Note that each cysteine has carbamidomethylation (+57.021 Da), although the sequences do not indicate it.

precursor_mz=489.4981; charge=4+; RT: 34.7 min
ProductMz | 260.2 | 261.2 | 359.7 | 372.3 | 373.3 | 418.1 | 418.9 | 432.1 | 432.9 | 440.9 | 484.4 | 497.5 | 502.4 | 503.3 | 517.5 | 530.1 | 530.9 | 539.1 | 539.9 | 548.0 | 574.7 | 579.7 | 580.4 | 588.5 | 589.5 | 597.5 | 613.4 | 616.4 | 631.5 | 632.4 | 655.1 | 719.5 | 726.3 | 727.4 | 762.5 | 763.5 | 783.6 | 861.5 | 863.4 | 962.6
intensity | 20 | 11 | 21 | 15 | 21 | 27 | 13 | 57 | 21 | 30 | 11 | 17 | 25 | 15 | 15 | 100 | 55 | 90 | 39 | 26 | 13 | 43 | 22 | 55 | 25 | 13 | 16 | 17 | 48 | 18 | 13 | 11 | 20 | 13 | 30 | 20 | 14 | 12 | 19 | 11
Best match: QQHDYAHITVMEELIK (99%)
PTMs: none
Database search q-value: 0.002
Order not fixed by the main ion series: Q1-A6, I15-K16
Peak annotations: y2+ 260.2, y3+ 373.3, y4+ 502.4, y5+ 631.5, y6+ 762.5, y7+ 861.5, y8+ 962.6, b6++ 372.3, b7++ 440.9, b8++ 497.5, b9++ 548.0, b10++ 597.5, y4-H2O+ 484.4, y5-H2O+ 613.4, b6-NH3+ 726.3, b7-NH3+ 863.4, b10-H2O++ 588.5, y5+ M+1 632.4

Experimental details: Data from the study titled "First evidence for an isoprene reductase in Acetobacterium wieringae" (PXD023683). Sample details: organism: enrichment culture (Acetobacterium wieringae and Comamonas sp.); material: cells; medium: H2/bicarbonate minimal medium; treatment: isoprene; time: 10 days. Enzyme used for proteolysis: trypsin. MS/MS on Orbitrap Fusion Lumos, fragmentation by HCD. Low-resolution MS/MS; allow 0.5 m/z on fragment masses.